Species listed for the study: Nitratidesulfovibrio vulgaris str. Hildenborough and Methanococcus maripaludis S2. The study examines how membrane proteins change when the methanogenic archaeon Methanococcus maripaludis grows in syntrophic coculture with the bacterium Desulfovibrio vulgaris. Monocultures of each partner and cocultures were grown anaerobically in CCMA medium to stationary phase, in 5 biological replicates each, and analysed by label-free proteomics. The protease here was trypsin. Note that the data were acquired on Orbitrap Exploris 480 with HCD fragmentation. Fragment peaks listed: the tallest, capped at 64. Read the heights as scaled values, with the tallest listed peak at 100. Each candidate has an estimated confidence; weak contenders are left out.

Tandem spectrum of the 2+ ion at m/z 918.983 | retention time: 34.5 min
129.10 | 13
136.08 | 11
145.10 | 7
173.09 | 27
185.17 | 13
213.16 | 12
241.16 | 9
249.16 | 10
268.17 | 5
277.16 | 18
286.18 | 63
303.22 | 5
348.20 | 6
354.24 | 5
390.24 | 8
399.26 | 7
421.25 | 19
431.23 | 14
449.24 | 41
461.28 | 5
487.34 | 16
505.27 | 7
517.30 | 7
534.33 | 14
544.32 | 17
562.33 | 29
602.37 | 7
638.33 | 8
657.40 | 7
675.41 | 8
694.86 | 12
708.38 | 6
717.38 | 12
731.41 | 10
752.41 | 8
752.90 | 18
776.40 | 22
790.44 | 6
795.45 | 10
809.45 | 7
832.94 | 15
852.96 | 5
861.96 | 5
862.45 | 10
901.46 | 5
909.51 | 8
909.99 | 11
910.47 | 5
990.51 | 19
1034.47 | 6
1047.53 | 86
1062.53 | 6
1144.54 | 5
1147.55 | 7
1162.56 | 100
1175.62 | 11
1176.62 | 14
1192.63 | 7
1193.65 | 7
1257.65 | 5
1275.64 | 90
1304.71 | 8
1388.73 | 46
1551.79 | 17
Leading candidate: TALYLLDGAGMEDALRK (confidence 0.99)
Theoretical neutral mass: 1835.9451 Da
Cleavages seen: 12 of 16
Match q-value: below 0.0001
From protein: ADP-ribosylglycohydrolase family protein (DVU_3282, Q725Z2)
Location: 171-187
Species: Nitratidesulfovibrio vulgaris
Observed mass: 1835.951 Da
Order not fixed by the main ion series: T1-A2, A9-G10, A14-L15, R16-K17
Annotated peaks: 129.10 [y1-H2O], 136.08 [imm. Y], 145.10 [a2], 173.09 [b2], 249.16 [int. LY-CO], 268.17 [b3-H2O], 277.16 [int. LY], 286.18 [b3], 303.22 [y2], 348.20 [int. ALY], 390.24 [int. LYL], 421.25 [a4], 431.23 [b4-H2O], 449.24 [b4], 461.28 [int. ALYL], 487.34 [y4], 505.27 [int. YLLD], 534.33 [a5], 544.32 [b5-H2O], 562.33 [b5], 602.37 [y5], 638.33 [y12++], 657.40 [b6-H2O], 675.41 [b6], 694.86 [y13++], 731.41 [y6], 776.40 [y14++], 790.44 [b7], 832.94 [y15++], 862.45 [y7], 901.46 [y8-H2O], 910.47 [prec-NH3++], 990.51 [y9], 1047.53 [y10], 1144.54 [y11-H2O], 1162.56 [y11], 1275.64 [y12], 1388.73 [y13], 1551.79 [y14]